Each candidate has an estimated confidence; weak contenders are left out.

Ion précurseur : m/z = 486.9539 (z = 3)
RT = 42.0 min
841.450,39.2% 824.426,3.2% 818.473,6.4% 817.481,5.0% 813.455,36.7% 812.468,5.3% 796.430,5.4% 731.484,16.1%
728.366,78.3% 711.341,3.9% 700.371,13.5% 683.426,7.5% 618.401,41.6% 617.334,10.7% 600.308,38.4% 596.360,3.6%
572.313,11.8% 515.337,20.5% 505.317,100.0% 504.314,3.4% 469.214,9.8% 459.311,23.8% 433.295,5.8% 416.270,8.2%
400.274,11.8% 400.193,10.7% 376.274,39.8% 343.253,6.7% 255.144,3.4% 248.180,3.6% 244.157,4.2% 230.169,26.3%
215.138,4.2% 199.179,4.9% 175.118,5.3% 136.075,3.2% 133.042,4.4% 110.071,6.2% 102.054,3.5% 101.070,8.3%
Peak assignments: 101.070 is imm(Q), 102.054 is imm(E), 230.169 is cleaved tag, 244.157 is y(2)-H2O++, 376.274 is y(1), 400.193 is b(3), 469.214 is b(4)-H2O, 505.317 is y(2), 572.313 is a(5), 600.308 is b(5), 618.401 is y(3), 700.371 is a(6), 711.341 is b(6)-NH3, 728.366 is b(6), 731.484 is y(4), 813.455 is a(7), 824.426 is b(7)-NH3, 841.450 is b(7)
Leading candidate: RQDSLQLIEK[TMT6plex]
Confidence in the match: confident
Theoretical neutral mass: 1457.8405 Da
Precursor mass error: -0.4 ppm
Organism: Felis catus
Measured neutral mass: 1457.840 Da

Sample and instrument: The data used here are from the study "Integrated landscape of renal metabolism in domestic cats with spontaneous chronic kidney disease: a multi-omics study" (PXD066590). Biological source: Felis catus. Conditions of this sample: material: kidney cortex. The peptides come from proteins digested with trypsin. Run on Orbitrap Fusion Lumos.